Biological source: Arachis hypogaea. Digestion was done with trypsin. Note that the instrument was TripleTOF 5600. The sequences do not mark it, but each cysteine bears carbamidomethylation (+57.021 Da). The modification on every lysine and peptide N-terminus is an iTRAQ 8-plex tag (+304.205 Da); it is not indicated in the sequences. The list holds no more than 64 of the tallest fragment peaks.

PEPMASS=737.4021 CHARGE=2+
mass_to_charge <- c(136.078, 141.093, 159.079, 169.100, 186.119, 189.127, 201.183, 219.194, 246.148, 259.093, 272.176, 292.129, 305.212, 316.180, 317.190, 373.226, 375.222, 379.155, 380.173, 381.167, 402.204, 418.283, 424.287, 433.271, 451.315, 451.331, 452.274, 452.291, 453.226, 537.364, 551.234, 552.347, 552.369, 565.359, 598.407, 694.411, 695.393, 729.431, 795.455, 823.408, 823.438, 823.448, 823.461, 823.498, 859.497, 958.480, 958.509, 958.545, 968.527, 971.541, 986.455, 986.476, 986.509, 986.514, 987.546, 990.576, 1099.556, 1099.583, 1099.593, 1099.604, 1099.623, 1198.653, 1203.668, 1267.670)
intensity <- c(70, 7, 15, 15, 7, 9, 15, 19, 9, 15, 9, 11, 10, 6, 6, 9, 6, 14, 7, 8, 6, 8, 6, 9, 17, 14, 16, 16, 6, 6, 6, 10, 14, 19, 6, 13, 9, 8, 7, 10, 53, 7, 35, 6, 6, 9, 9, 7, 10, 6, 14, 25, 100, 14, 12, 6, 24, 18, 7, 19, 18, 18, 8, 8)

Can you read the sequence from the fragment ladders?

The precursor at m/z 737.4021, charge 2+, has a neutral mass of 1472.790 Da.

We read the b series from the N-terminus, starting from a proton (1.007):
b1 452.274: +451.267 = F with the terminal +304.21
b2 565.359: +113.085 = L/I
b3 694.411: +129.052 = E
b4 823.448: +129.037 = E
b5 986.514: +163.066 = Y
b6 1099.593: +113.079 = L/I
b7 1198.653: +99.060 = V
Step from the final b ion to the whole peptide (MH+ - H2O): 257.13 = perhaps A + W, or R + T (order unknown)

So far the sequence reads FLEEYLV[257.13 Da], with masses in place of the unread parts. Each L may be isoleucine.

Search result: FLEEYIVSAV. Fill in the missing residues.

257.13 = SAV (calculated 257.138)
Its calculated mass is 1472.807 Da, and the precursor gives 1472.790.

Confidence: 0.99
Peak assignments:
136.078  Imm-Y
189.127  y2
305.212  intact tag
375.222  y4
424.287  a1
452.274  b1
537.364  a2
565.359  b2
694.411  b3
795.455  a4
823.448  b4
958.509  a5
986.514  b5
1099.593  b6
1198.653  b7
1267.670  b8-H2O